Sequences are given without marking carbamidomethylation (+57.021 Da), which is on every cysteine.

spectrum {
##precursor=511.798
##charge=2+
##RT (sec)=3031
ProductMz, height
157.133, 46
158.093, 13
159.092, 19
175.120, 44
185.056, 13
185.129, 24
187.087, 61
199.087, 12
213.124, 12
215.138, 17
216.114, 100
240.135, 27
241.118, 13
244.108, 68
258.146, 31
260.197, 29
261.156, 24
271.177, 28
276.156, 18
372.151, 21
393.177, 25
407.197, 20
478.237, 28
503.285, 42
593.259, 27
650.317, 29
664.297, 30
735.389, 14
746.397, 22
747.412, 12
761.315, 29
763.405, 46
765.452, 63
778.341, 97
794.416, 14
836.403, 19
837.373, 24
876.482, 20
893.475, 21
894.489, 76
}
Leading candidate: KESSFAILK (99%)
Molecular formula: C47H79N11O14
Monoisotopic mass: 1021.5808 Da
Explained intensity: 31%
Cleavages seen: 5 of 8
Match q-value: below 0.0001
Protein match: Large ribosomal RNA subunit accumulation protein YceD (aq_1103, O67188)
Residues: 157-165
Observed mass: 1021.581 Da
Stretches of unproven order: S3-A6
Marked peaks: 894.489: y8, 765.452: y7, 763.405: b7, 503.285: prec-NH3(2+), 258.146: b2, 260.197: y2, 650.317: b6, 240.135: b2-H2O, 393.177: int(SSFA), 876.482: b8, 241.118: b2-NH3

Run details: Species of origin: Aquifex aeolicus. Conditions of this sample: strain: VF5; material: cells; medium: SME mineral medium with thiosulfate under H2/CO2; time: late exponential phase; extract: total protein extract (5% SDS), S-Trap digestion. The digestion used trypsin. Instrument used: Q Exactive. Fragmentation used: HCD.